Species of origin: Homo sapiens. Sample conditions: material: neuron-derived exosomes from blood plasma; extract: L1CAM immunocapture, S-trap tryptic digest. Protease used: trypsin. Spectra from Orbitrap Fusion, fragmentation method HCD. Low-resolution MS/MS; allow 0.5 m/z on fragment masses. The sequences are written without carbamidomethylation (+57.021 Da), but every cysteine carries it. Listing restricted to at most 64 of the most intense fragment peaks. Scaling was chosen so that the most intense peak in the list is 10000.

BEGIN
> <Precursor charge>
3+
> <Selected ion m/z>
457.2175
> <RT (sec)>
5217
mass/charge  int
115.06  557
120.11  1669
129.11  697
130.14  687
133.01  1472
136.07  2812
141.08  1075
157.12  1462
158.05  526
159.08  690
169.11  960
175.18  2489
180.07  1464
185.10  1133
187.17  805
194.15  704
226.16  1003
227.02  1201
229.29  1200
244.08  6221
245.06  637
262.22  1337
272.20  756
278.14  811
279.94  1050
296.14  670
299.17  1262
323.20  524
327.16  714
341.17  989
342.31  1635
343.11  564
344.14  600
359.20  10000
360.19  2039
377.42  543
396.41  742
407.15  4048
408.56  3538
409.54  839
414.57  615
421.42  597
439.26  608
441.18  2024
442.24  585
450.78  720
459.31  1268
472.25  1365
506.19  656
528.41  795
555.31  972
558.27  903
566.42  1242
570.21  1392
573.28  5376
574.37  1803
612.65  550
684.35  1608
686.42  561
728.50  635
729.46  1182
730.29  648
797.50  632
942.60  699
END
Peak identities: 175.18: y1, 262.22: y2, 359.20: y3, 180.07: y3^2, 573.28: y5, 686.42: y6, 244.08: b2, 407.15: b3, 570.21: b4, 684.35: b5, 506.19: b8^2, 157.12: y1-H2O, 341.17: y3-H2O, 278.14: y5-H2O^2, 226.16: b2-H2O, 227.02: b2-NH3, 136.07: imm. Y, 360.19: y3 13C, 574.37: y5 13C
Top candidate: DQYYNIDVPSR
Certainty: 99%
Competing matches: nothing close
Modifications: none; Share of listed intensity explained: 53%; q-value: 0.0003; Source protein: Proteoglycan 4 (PRG4, Q92954); Organism: Homo sapiens; Neutral mass: 1368.631 Da